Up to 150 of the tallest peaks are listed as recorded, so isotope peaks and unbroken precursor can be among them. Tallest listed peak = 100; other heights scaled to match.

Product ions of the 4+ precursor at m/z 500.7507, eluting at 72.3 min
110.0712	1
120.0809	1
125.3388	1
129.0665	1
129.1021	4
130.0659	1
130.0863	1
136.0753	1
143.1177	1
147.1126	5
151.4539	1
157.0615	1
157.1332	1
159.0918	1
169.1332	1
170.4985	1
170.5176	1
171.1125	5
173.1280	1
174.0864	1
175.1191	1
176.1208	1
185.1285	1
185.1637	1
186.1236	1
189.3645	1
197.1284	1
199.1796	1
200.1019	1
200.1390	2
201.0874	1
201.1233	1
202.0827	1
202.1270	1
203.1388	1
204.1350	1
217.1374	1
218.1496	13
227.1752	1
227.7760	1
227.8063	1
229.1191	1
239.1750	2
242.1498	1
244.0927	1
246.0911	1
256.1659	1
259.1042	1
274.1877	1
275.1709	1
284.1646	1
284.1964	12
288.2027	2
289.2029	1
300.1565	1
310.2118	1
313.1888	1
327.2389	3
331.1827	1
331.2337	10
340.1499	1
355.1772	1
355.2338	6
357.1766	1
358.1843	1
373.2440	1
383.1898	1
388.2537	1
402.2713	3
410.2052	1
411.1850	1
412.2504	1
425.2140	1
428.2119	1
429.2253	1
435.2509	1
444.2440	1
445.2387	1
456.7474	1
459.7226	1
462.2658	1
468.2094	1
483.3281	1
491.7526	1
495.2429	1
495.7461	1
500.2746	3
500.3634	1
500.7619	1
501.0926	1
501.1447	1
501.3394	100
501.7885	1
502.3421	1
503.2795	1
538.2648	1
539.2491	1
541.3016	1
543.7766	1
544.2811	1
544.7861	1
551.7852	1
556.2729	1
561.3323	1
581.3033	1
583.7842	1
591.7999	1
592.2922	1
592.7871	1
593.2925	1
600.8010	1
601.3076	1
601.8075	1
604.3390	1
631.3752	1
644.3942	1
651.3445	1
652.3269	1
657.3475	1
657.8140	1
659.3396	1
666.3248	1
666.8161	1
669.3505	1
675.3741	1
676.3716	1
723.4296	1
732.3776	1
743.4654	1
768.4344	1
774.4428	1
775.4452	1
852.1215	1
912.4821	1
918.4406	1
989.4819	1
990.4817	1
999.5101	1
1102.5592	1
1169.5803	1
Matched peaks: 147.1126 y1; 129.1021 y1-H2O; 130.0863 y1-NH3; 600.8010 y12^2; 204.1350 y2; 428.2119 b4; 556.2729 b5; 357.1766 b3; 543.7766 y11^2; 592.2922 y12-NH3^2; 601.3076 y12^2 iso1; 110.0712 imm H; 242.1498 internal LAG; 340.1499 b3-NH3; 538.2648 b5-H2O; 244.0927 b2; 918.4406 b18-H2O^2; 503.2795 y5; 544.2811 y11^2 iso1; 275.1709 y3; 631.3752 y6; 388.2537 y4; 539.2491 b5-NH3; 186.1236 y2-H2O; 657.8140 y13-NH3^2; 410.2052 b4-H2O; 411.1850 b4-NH3; 666.3248 y13^2; 601.8075 y12^2 iso2; 313.1888 internal LAQ; 768.4344 y7; 999.5101 y10; 544.7861 y11^2 iso2; 456.7474 y9^2; 912.4821 y9; 669.3505 b6; 651.3445 b6-H2O; 652.3269 b6-NH3; 491.7526 y10-NH3^2; 591.7999 y12-H2O^2
Proposed sequence: QDLAQLMNSSGSHKDLAGK, confident
Monoisotopic mass: 1998.9793 Da
Error: -2.8 ppm
Explained intensity: 14%
Cleavages seen: 16 of 18
Protein match: COP9 signalosome complex subunit 4 (Cops4, O88544)
Residues whose order the peaks leave open: Q1-D2, G11-S12
Another precursor seems to contribute: VAEVLAGEGHLYSR, 3+, precursor 500.93. Ions: 171.1125 b2; 175.1191 y1; 300.1565 b3; 425.2140 y3; 732.3776 y6; 989.4819 y9; 1102.5592 y10

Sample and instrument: Material from Mus musculus was analysed. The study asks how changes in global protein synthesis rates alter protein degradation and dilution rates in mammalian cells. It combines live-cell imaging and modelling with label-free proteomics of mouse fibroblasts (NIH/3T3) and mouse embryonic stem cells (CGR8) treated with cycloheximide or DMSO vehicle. The digestion used trypsin. Fragment spectra were generated by HCD and measured on Orbitrap Exploris 480.